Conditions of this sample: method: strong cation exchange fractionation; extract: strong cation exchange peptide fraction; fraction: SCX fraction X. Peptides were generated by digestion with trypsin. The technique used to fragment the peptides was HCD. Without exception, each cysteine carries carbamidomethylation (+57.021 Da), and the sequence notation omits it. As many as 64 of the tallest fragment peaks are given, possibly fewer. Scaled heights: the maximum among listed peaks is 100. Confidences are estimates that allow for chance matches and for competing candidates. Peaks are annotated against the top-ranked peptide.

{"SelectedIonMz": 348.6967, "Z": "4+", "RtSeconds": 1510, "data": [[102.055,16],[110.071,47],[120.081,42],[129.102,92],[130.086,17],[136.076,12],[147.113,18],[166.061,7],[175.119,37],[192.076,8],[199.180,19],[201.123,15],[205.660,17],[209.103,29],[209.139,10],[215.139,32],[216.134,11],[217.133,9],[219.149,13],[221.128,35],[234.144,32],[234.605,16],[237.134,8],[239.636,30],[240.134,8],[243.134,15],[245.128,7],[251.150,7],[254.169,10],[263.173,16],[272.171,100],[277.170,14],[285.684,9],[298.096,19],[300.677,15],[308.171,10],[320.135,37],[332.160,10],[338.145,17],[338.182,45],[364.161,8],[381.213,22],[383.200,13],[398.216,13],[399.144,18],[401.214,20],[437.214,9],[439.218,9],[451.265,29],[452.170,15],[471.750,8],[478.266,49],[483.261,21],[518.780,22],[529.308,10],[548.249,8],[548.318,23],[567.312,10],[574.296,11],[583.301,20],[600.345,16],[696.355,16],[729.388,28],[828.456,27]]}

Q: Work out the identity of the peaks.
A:
102.06: imm. E
110.07: imm. H
175.12: y1
199.18: a2
272.17: y2
300.68: y5 2+
308.17: internal AHV
320.14: internal EAH-H2O
338.15: internal EAH
383.20: y3-H2O
401.21: y3
437.21: internal EAHV
483.26: y8 2+
518.78: y9 2+
529.31: y4
574.30: y10-H2O 2+
583.30: y10 2+
600.35: y5
729.39: y6
828.46: y7

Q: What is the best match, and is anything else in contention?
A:
- ILEAHVEAKEPR [0.99]

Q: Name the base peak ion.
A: mz=272.171; ion=y2; description=the last 2 residues (PR), charge 1+

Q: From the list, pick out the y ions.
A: y1, y2, y3, y4, y5, y6, y7, y8, y9 and y10.

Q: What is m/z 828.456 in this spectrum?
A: That's y7 at m/z 828.456, in other words the last 7 residues (VEAKEPR), charge 1+.

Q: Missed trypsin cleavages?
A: The enzyme failed to cut after K9, giving a count of 1.